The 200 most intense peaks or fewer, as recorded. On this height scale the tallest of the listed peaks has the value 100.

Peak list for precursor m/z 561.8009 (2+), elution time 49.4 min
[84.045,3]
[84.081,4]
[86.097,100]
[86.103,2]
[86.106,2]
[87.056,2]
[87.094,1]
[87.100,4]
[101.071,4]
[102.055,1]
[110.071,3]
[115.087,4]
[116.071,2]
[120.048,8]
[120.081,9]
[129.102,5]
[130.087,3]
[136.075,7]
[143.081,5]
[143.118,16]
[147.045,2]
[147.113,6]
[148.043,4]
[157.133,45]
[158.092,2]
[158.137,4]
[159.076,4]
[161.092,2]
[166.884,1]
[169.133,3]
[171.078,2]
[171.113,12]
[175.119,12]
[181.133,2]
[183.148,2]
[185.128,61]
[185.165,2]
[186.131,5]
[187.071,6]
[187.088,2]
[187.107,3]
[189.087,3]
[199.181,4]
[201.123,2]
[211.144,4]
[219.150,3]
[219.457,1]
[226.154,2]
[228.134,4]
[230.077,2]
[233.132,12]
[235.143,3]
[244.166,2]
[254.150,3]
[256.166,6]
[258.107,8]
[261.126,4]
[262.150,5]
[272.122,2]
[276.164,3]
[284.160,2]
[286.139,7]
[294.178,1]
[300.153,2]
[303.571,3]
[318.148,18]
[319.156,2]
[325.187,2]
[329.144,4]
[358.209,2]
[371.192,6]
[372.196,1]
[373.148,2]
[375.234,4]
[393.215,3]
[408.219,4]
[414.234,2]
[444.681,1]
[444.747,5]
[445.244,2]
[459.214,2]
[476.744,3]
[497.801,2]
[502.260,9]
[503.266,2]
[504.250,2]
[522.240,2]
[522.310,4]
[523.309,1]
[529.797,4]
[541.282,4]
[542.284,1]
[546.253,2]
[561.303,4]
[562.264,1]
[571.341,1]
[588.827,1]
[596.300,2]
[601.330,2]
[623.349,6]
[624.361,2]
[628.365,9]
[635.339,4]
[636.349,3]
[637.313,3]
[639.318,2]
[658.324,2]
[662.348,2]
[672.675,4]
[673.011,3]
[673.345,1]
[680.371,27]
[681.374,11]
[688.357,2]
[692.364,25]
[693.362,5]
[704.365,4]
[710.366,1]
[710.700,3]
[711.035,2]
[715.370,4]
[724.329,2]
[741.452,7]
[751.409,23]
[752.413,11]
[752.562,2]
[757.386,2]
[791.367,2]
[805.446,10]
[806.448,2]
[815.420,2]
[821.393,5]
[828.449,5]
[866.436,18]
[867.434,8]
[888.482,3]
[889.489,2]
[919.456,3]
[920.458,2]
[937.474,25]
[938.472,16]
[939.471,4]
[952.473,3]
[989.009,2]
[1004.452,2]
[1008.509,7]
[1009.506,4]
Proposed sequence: LAADAGTFLSR selected as M+1 90%
Modified residues: none
Elemental formula: C49H80N14O16
Calculated mass: 1120.5877 Da
Share of listed intensity explained: 54%
Bonds covered: 9 of 10
Order taken from the database: T7-F8
Ions assigned: 86.097: imm. L/I, 115.087: internal-AA-CO, 120.081: imm. F, 143.081: internal-AA, 157.133: a2, 158.092: y1-NH3, 158.137: a2 13C, 159.076: internal-GT, 175.119: y1, 185.128: b2, 186.131: b2 13C, 187.071: internal-AD, 201.123: internal-LS, 256.166: b3, 258.107: internal-AAD, 262.150: y2, 329.144: internal-AADA, 358.209: y3-NH3, 371.192: b4, 372.196: b4 13C, 375.234: y3, 561.303: p^2+, 623.349: y5, 680.371: y6, 681.374: y6 13C, 751.409: y7, 752.413: y7 13C, 866.436: y8, 867.434: y8 13C, 919.456: y9-H2O, 920.458: y9-H2O 13C, 937.474: y9, 938.472: y9 13C, 939.471: y9 13C2, 1008.509: y10, 1009.506: y10 13C
Probably co-isolated: GLM[Oxidation]IGIEM[Oxidation]VK, 2+, precursor 561.80. Ions: 147.113: y1, 171.113: b2, 318.148: b3, 393.215: y3, 635.339: y5, 692.364: y6, 805.446: y7

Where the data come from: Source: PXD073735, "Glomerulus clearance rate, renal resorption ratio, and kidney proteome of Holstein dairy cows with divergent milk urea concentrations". The sample was obtained from Bos taurus. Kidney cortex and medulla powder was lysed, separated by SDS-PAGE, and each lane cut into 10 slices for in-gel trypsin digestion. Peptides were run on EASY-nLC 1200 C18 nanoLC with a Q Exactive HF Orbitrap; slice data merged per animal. Experimental condition: strain: German Holstein; material: kidney cortex and medulla; medium: total mixed ration, 15% crude protein. Digested with trypsin. The instrument in this experiment was Q Exactive HF.